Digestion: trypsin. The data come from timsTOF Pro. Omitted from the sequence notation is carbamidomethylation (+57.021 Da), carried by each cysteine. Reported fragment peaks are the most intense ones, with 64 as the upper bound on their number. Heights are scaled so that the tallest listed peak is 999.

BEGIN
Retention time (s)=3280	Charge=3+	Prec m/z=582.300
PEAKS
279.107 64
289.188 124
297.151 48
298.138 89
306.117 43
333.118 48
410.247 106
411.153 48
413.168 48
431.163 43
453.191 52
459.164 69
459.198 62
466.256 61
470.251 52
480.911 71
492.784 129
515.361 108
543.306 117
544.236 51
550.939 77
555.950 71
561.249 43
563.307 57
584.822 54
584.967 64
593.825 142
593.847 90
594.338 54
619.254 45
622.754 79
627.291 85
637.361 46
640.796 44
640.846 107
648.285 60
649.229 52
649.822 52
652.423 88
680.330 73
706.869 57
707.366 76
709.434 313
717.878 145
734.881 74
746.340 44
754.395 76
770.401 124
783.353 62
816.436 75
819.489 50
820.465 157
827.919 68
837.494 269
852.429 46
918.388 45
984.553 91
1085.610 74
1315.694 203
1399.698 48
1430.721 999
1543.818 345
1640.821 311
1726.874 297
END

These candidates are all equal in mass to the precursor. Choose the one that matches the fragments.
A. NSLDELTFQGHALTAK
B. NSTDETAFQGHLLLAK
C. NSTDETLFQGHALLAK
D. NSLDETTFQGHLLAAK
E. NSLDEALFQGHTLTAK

Answer: D

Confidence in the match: 90%
Not ruled out: NSLEDTTFQGHLLAAK - 10%
Interpreted peaks (first sequence):
289.188 → y3+
515.361 → y5+
652.423 → y6+
709.434 → y7+
837.494 → y8+
984.553 → y9+
492.784 → y9++
1085.610 → y10+
543.306 → y10++
593.825 → y11++
1315.694 → y12+
1430.721 → y13+
1543.818 → y14+
820.465 → y8-NH3+
584.822 → y11-H2O++
706.869 → y13-H2O++
707.366 → y13-NH3++
297.151 → b3-H2O+
298.138 → b3-NH3+
413.168 → b4-NH3+